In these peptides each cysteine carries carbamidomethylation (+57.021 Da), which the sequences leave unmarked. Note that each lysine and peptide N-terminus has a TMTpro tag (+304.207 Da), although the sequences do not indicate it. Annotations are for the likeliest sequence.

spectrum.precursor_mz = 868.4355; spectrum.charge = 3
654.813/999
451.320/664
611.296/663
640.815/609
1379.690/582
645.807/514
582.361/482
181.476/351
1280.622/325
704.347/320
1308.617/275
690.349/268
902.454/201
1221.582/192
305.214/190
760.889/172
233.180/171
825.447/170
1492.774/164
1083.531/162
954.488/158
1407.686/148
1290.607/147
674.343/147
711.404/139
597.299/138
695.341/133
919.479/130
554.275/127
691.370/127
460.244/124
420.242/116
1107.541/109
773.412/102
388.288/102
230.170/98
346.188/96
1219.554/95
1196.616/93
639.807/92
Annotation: 451.32 y1, 582.36 y2, 711.40 y3, 825.45 y4, 954.49 y5, 1083.53 y6, 1196.62 y7, 420.24 b1, 691.37 b3, 346.19 b3++, 919.48 b5, 460.24 b5++, 1107.54 b7, 554.28 b7++, 1221.58 b8, 611.30 b8++, 1308.62 b9, 654.81 b9++, 1407.69 b10, 704.35 b10++, 760.89 b11++, 674.34 b3-NH3, 773.41 b4-NH3, 902.45 b5-NH3, 1290.61 b9-H2O, 645.81 b9-H2O++, 695.34 b10-H2O++, 1280.62 a9, 1379.69 a10, 305.21 intact tag
Leading candidate: N[Deamidated]RDVEMGNSVIEENEMK
Certainty: almost certain, 99%
PTMs: deamidation on N1 | Share of listed intensity explained: 79% | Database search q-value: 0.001 | Observed mass: 2602.285 Da | Order not fixed by the main ion series: R2-D3, V4-E5, M6-G7

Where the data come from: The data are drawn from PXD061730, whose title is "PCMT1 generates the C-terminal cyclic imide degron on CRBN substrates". Organisms in this study: Homo sapiens and Mus musculus. Sample conditions: run type: fraction series; material: hippocampus; tmt channels: wild type and Crbn knockout mice (4 each); fraction: 7. Proteolysis: trypsin. Spectra from Orbitrap Eclipse, fragmentation method HCD.